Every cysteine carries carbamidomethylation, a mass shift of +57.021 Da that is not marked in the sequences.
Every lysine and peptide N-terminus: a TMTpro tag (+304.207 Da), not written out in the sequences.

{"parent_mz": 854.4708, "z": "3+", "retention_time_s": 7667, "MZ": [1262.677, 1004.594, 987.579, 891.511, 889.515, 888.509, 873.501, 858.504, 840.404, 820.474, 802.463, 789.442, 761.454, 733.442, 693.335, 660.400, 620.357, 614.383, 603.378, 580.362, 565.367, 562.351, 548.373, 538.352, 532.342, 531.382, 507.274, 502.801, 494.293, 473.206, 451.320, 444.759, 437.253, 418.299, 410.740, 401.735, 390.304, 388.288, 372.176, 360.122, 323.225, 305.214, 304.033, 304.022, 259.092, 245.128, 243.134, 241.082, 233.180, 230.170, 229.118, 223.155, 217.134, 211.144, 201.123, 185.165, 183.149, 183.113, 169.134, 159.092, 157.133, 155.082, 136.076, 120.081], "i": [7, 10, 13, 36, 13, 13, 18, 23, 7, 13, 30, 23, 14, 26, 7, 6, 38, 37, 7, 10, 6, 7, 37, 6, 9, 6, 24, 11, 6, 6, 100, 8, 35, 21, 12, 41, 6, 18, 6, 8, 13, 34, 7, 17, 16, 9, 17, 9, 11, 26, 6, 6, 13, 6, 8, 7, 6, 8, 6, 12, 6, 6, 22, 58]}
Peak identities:
120.081	imm F
136.076	imm Y
183.113	int. LS-H2O
201.123	int. LS
217.134	int. PF-CO
229.118	int. DL
241.082	int. EE-H2O
243.134	int. LE
245.128	int. PF
259.092	int. EE
305.214	tag ion
372.176	int. LEE
451.320	y1+
507.274	b2+
614.383	y2+
620.357	b3+
733.442	b4+
761.454	y3+
802.463	b5-H2O+
820.474	b5+
858.504	y4+
873.501	b6-H2O+
891.511	b6+
1004.594	b7+
1262.677	b9+
Peptide call: SDLLSALEEVIDNPFYK 99%
Mods: only the fixed ones
Chemical formula: C105[13C]14H187N21[15N]4O36
Monoisotopic mass: 2560.3922 Da
Matched intensity: 55%
Bond coverage: 11 of 16
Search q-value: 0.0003
From protein: UDP-glucuronosyltransferase (AC114845.1, F1M3E3)
Organism: Rattus norvegicus
Residues whose order the peaks leave open: S1-D2, V10-N13

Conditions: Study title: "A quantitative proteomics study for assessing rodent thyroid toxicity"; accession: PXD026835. The sample under study is from Rattus norvegicus. Proteins were cut into peptides with trypsin. Acquisition: HCD on Q Exactive HF.